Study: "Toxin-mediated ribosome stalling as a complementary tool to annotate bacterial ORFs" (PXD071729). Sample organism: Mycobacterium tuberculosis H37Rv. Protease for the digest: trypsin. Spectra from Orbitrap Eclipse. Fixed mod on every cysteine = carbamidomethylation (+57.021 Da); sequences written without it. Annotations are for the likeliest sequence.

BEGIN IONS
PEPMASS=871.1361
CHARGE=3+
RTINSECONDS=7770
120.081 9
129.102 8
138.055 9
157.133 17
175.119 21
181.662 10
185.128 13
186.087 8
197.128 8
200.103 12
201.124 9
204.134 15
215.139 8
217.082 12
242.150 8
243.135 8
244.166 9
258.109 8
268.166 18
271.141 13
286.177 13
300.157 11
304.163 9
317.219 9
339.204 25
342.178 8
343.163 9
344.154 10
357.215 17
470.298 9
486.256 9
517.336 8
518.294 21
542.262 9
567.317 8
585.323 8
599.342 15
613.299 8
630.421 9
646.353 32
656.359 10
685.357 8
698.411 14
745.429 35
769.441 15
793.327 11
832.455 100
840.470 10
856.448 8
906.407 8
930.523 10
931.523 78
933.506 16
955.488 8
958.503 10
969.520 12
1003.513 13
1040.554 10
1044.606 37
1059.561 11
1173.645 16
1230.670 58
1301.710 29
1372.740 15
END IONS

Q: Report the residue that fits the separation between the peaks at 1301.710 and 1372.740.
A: Observed difference: 71.030. Matching residue: alanine (A). Residue mass: 71.037.

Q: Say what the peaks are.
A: 175.119 (y1 +R), 304.163 (y2 +E), 518.294 (y4 +TI), 646.353 (y5 +Q), 745.429 (y6 +V), 832.455 (y7 +S), 931.523 (y8 +V), 1044.606 (y9 +L), 1173.645 (y10 +E), 1230.670 (y11 +G), 1301.710 (y12 +A), 1372.740 (y13 +A), 185.128 (b2 +AL), 286.177 (b3 +T), 357.215 (b4 +A), 470.298 (b5 +L), 599.342 (b6 +E), 698.411 (b7 +V), 769.441 (b8 +A), 969.520 (b10 +AE), 1040.554 (b11 +A), 268.166 (b3-H2O), 339.204 (b4-H2O), 157.133 (a2), 197.128 (internal LT-H2O), 200.103 (internal AQ), 215.139 (internal LT), 242.150 (internal VAA), 243.135 (internal LE), 258.109 (internal AGE), 271.141 (internal AAQ), 300.157 (internal EVA), 342.178 (internal AAQA), 343.163 (internal AAEA)

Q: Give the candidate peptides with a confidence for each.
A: {"ALTALEVAAEAAQAAGELVSVQTIER": "99%"}

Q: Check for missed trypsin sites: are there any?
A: Missed sites: 0.